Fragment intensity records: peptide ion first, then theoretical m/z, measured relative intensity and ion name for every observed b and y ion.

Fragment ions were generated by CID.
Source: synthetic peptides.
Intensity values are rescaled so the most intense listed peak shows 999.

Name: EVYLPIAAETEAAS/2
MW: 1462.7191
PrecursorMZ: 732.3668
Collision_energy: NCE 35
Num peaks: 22
229.118 22 b2
248.124 9 y3
377.167 16 y4
392.182 174 b3
478.214 131 y5
505.266 373 b4
602.318 32 b5
607.257 856 y6
678.294 359 y7
715.403 323 b6
749.331 219 y8
786.440 401 b7
857.477 999 b8
862.415 17 y9
959.468 749 y10
986.519 248 b9
1072.552 121 y11
1087.567 44 b10
1216.610 100 b11
1235.615 27 y12
1287.647 113 b12
1358.684 7 b13

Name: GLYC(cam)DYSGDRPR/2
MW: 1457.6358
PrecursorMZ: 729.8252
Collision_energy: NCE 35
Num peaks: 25
272.172 371 y2
334.176 84 b3
344.180 37 y6++
425.712 999 y7++
428.273 850 y3
483.225 74 y8++
494.207 63 b4
543.300 47 y4
563.241 160 y9++
594.243 41 b10++
600.321 92 y5
609.234 178 b5
644.772 235 y10++
687.353 104 y6
701.314 103 y11++
772.297 129 b6
850.417 547 y7
859.329 80 b7
916.351 24 b8
965.444 64 y8
1031.377 286 b9
1125.474 35 y9
1187.479 225 b10
1284.531 33 b11
1288.537 2 y10

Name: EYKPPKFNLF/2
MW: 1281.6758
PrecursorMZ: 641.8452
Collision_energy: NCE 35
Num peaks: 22
279.170 30 y2
293.113 24 b2
372.208 2 b6++
383.218 2 y6++
393.213 10 y3
421.208 22 b3
431.745 49 y7++
445.742 8 b7++
495.792 188 y8++
518.261 12 b4
540.282 18 y4
559.306 85 b9++
577.324 222 y9++
615.314 35 b5
668.377 14 y5
743.409 14 b6
765.429 57 y6
862.482 999 y7
890.477 12 b7
990.577 43 y8
1004.520 16 b8
1117.604 23 b9